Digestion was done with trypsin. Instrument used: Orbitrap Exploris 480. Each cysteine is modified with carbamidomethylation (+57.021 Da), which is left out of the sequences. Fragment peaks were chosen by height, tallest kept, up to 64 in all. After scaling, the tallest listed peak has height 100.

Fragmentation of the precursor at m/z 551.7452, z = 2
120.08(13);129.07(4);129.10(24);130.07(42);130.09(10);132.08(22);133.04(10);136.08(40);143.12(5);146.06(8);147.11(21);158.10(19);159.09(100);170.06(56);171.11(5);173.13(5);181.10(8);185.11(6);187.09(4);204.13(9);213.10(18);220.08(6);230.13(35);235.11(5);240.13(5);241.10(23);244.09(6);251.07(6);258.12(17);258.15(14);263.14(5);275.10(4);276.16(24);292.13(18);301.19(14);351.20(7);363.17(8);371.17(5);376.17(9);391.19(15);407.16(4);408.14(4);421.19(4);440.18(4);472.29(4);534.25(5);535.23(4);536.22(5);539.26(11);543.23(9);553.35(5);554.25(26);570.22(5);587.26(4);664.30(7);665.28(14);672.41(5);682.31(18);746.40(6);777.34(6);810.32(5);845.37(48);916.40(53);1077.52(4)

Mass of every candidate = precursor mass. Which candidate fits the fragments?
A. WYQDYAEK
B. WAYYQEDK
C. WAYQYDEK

WAYQYDEK, labeled C.

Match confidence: very high, 99%
Ion assignments:
129.10 → y1-H2O
130.09 → y1-NH3
136.08 → immonium Y
147.11 → y1
159.09 → immonium W
230.13 → a2
235.11 → internal-AY
258.12 → b2
258.15 → y2-H2O
276.16 → y2
292.13 → internal-YQ
363.17 → internal-AYQ
391.19 → y3
407.16 → internal-QYD
421.19 → b3
543.23 → parent-NH3²⁺
554.25 → y4
570.22 → internal-YQYD
664.30 → y5-H2O
665.28 → y5-NH3
682.31 → y5
845.37 → y6
916.40 → y7